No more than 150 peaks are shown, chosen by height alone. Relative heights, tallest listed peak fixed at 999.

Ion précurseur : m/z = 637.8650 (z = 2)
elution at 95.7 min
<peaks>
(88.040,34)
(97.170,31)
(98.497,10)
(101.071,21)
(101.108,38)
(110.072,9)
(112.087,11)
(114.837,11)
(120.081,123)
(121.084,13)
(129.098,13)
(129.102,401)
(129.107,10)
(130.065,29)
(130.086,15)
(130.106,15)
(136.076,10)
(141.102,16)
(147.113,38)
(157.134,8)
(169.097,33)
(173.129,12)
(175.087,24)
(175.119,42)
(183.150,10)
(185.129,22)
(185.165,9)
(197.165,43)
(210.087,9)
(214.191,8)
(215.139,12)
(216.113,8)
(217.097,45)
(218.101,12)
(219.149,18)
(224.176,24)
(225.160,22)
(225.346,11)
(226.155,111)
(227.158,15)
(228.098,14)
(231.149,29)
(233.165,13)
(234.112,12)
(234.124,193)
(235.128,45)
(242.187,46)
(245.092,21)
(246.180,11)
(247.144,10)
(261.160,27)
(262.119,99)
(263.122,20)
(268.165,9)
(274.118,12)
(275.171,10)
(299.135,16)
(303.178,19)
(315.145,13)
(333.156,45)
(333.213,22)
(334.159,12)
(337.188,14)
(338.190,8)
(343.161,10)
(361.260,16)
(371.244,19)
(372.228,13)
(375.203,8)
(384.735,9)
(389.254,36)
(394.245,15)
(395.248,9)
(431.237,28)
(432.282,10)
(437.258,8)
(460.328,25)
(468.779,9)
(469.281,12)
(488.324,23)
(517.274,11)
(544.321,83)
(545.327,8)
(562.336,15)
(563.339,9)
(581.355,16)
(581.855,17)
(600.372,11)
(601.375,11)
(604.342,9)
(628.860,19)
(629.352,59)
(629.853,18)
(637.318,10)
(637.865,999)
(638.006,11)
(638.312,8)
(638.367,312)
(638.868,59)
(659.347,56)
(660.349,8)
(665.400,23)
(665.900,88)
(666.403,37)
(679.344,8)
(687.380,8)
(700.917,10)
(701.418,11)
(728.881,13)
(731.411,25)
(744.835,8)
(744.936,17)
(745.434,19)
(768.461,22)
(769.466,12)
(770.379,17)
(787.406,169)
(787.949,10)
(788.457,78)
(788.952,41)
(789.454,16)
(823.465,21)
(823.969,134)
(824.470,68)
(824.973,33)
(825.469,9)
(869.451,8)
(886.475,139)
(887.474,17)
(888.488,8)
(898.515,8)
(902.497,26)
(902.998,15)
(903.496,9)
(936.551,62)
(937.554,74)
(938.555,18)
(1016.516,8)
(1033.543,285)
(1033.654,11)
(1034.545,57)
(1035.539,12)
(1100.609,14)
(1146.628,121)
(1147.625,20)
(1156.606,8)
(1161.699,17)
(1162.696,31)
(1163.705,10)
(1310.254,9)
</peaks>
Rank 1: KLFVQDLQQR 99%
Modified residues: none
Elemental formula: C57H95N17O16
Source protein: Kinesin heavy chain (Khc, P17210)
Organism: Drosophila melanogaster
Residues whose order the peaks leave open: none
Annotated peaks: 88.040 immonium D, 101.071 immonium Q, 101.108 a1, 112.087 immonium R-17, 120.081 immonium F, 121.084 immonium F isotope, 175.119 y1, 214.191 a2, 224.176 b2-18, 225.160 b2-17, 242.187 b2, 303.178 y2, 343.161 int. VQD, 361.260 a3, 371.244 b3-18, 372.228 b3-17, 375.203 int. FVQ, 389.254 b3, 431.237 y3, 460.328 a4, 488.324 b4, 517.274 y8^2+, 544.321 y4, 545.327 y4 isotope, 628.860 parent-18^2+, 629.352 parent-17^2+, 629.853 parent-17^2+ isotope, 637.865 parent^2+, 638.367 parent^2+ isotope, 638.868 parent^2+ 2nd isotope, 659.347 y5, 660.349 y5 isotope, 731.411 b6, 770.379 y6-17, 787.406 y6, 869.451 y7-17, 886.475 y7, 887.474 y7 isotope, 1016.516 y8-17, 1033.543 y8, 1034.545 y8 isotope, 1035.539 y8 2nd isotope, 1100.609 b9, 1146.628 y9, 1147.625 y9 isotope
Further peaks fit a co-eluting peptide: NFASSAPAPKPAPAPAVSVK (3+), giving 147.113 y1, 246.180 y2, 262.119 b2, 333.156 b3, 333.213 y3, 432.282 y4, 600.372 y6, 768.461 y8, 936.551 y10, 1161.699 y12

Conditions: This sample is of Drosophila melanogaster origin. Experimental condition: strain: S2R+; material: cells; genotype: control knockdown (lacZ dsRNA). The proteins were cleaved with trypsin. The peptide ions were fragmented by HCD; the mass spectrometer was Q Exactive Plus.